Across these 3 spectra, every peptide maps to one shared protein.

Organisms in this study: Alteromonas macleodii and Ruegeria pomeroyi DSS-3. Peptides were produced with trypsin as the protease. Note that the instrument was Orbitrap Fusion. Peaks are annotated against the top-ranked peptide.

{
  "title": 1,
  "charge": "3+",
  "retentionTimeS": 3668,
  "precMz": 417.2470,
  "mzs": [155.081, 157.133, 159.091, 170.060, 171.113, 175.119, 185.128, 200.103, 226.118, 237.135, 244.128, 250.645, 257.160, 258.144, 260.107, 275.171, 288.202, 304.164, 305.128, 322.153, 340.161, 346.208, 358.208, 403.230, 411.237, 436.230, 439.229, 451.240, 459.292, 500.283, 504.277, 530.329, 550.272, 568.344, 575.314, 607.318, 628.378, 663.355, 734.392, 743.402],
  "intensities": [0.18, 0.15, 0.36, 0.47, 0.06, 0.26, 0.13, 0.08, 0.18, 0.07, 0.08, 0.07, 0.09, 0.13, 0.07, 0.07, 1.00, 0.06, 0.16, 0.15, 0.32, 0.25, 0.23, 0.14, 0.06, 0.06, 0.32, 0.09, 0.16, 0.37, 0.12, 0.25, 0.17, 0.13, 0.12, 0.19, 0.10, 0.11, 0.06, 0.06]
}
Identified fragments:
340.161,b3
439.229,b4
530.329,y5
346.208,y3
607.318,b6
459.292,y4
322.153,b3-18
258.144,y2-17
257.160,y2-18
275.171,y2
304.164,b6^2+
411.237,a4
Shortlist:
* TTHVPAIALAQK (confidence 99%)
Looks chimeric with: WYGTDKPDLR (3+), giving y1 175.119, y2 288.202, y3 403.230, y4 500.283, y5 628.378, y6 743.402

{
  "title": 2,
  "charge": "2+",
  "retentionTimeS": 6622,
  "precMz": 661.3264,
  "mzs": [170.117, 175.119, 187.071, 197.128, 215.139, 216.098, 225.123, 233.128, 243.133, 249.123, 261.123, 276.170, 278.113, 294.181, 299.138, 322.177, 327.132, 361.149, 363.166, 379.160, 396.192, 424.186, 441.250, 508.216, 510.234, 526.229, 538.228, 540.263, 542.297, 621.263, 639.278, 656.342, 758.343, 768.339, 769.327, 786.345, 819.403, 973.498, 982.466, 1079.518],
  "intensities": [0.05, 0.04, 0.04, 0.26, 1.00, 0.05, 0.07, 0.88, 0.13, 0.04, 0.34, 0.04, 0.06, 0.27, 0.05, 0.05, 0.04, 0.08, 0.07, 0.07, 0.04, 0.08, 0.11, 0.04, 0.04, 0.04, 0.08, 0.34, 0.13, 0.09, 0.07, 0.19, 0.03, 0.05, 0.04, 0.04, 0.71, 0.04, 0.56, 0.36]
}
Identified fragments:
215.139,a2
233.128,internal-PY-28
819.403,y6
982.466,y7
1079.518,y8
261.123,internal-PY
540.263,y8^2+
294.181,y2
656.342,y5
542.297,y4
243.133,b2
441.250,y3
538.228,internal-PYYN
361.149,internal-YNT-18
424.186,internal-PYY
379.160,internal-YNT
225.123,b2-18
363.166,internal-NTF
639.278,internal-PYYNT
278.113,internal-YN
216.098,internal-NT
322.177,b3-18
299.138,internal-YY-28
396.192,internal-TFF
786.345,internal-PYYNTF
327.132,internal-YY
249.123,internal-TF
276.170,y2-18
510.234,internal-NTFF
526.229,internal-YNTF
Shortlist:
* ELPYYNTFFK (confidence 99%)

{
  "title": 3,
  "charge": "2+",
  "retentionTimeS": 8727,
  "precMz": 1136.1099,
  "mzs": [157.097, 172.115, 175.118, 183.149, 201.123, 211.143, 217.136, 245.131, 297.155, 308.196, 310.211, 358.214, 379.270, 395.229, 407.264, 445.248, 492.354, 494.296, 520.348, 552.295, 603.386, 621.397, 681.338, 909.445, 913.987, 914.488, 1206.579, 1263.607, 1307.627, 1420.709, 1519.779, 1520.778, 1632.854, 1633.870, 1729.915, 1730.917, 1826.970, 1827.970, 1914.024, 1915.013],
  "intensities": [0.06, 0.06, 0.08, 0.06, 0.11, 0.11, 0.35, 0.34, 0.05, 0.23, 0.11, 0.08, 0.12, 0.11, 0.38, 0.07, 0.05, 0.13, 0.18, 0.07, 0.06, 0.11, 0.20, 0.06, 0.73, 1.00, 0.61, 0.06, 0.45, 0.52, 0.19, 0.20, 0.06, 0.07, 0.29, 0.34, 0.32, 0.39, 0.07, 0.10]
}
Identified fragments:
914.488,y16^2+ isotope
913.987,y16^2+
1206.579,y10
1420.709,y12
1307.627,y11
1827.970,y16 isotope
407.264,internal-PPLV
217.136,a2
1730.917,y15 isotope
245.131,b2
1826.970,y16
1729.915,y15
308.196,internal-PPL
681.338,y5
1520.778,y13 isotope
1519.779,y13
520.348,internal-PPLVI
621.397,internal-PPLVIT
211.143,internal-PL
201.123,internal-IS
395.229,internal-ISPP
310.211,internal-PLV
175.118,y1
358.214,b3
552.295,y4
1633.870,y14 isotope
445.248,b4
909.445,y7
1632.854,y14
183.149,internal-PL-28
Shortlist:
* MIISPPLVITPAEIDEMFVR (confidence 99%)

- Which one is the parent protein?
  Aminotransferase, class III (SPO3471, Q5LMU1, Ruegeria pomeroyi).

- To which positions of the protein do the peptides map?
  ELPYYNTFFK (84-93), TTHVPAIALAQK (94-105), MIISPPLVITPAEIDEMFVR (423-442).

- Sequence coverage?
  covered=42; length=464 residues; coverage=9%